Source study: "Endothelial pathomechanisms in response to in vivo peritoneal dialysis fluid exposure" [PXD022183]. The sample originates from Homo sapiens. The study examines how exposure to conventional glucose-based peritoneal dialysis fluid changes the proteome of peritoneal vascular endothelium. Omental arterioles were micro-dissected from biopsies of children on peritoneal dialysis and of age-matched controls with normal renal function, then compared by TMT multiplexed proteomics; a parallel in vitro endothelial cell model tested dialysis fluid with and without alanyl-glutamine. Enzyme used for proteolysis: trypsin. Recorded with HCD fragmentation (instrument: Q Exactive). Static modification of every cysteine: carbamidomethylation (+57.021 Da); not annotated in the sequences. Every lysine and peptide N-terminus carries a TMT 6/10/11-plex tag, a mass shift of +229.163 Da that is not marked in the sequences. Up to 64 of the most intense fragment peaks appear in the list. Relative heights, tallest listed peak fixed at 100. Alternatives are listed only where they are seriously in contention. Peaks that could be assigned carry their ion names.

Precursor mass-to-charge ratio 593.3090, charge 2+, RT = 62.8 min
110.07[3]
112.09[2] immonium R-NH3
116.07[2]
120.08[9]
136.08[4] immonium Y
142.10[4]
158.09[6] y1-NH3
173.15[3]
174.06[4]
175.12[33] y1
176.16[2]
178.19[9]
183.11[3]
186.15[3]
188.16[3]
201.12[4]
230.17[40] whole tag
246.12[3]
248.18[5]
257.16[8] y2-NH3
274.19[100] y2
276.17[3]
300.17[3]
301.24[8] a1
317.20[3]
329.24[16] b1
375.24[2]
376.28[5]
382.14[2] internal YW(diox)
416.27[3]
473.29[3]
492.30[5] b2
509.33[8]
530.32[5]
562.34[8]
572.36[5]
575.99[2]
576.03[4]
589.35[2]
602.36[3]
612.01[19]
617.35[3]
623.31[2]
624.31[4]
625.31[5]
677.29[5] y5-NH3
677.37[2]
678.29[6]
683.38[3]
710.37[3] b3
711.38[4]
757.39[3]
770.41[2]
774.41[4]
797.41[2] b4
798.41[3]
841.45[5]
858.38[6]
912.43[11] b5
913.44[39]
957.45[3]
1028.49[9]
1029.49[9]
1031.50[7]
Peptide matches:
1) VYW(diox)SDVR | probable, 90%
Formula: C51[13C]4H81N12[15N]O16 | Calculated mass: 1184.6029 Da | Mass error: +0.5 ppm | Share of listed intensity explained: 49% | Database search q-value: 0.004 | From protein: Prolow-density lipoprotein receptor-related protein 1 (LRP1, Q07954) | Position in protein: 1629-1635 | Taxon: Homo sapiens | Observed mass: 1184.603 Da | Residues the ladder does not order: none